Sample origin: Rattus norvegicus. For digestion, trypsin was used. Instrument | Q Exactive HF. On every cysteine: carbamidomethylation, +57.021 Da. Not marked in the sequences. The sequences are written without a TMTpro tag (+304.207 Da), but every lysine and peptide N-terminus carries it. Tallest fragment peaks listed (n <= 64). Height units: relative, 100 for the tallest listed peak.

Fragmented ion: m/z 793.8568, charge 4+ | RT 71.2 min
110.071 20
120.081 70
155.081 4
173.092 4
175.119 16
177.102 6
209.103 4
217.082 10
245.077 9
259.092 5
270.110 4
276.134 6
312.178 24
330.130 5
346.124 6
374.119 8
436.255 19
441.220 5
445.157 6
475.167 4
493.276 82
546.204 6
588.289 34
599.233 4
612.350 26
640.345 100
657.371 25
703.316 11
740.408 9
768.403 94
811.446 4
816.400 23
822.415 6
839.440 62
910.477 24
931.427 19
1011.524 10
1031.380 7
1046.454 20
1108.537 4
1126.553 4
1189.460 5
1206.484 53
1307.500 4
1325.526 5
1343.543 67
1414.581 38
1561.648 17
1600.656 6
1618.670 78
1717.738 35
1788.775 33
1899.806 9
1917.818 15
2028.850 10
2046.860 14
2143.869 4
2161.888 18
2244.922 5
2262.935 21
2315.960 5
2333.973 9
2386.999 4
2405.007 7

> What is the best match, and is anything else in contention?
MGFQAATDEEAVGFAHCDDLDFEHR [secure, 99%]

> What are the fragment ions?
110.071,immonium H
120.081,immonium F
155.081,internal-AT-18
173.092,internal-AT
175.119,y1
209.103,internal-AH
217.082,internal-TD
245.077,internal-DE
259.092,internal-EE
276.134,internal-FQ
312.178,y2
330.130,internal-EEA
346.124,internal-TDE
374.119,internal-DEE
436.255,b1
441.220,y3
445.157,internal-DEEA
475.167,internal-TDEE
493.276,b2
588.289,y4
612.350,a3
640.345,b3
703.316,y5
740.408,a4
768.403,b4
811.446,a5
816.400,y6
822.415,b5-17
839.440,b5
910.477,b6
931.427,y7
1011.524,b7
1046.454,y8
1108.537,b8-18
1126.553,b8
1189.460,y9-17
1206.484,y9
1325.526,y10-18
1343.543,y10
1414.581,y11
1561.648,y12
1600.656,y13-18
1618.670,y13
1717.738,y14
1788.775,y15
1899.806,y16-18
1917.818,y16
2028.850,y17-18
2046.860,y17
2143.869,y18-18
2161.888,y18
2244.922,y19-18
2262.935,y19
2315.960,y20-18
2333.973,y20
2386.999,y21-18
2405.007,y21

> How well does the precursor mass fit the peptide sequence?
The m/z should be 793.8569 in theory, so the error is -0.2 ppm.

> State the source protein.
Vesicular inhibitory amino acid transporter (Slc32a1, O35458), residues 31 to 55.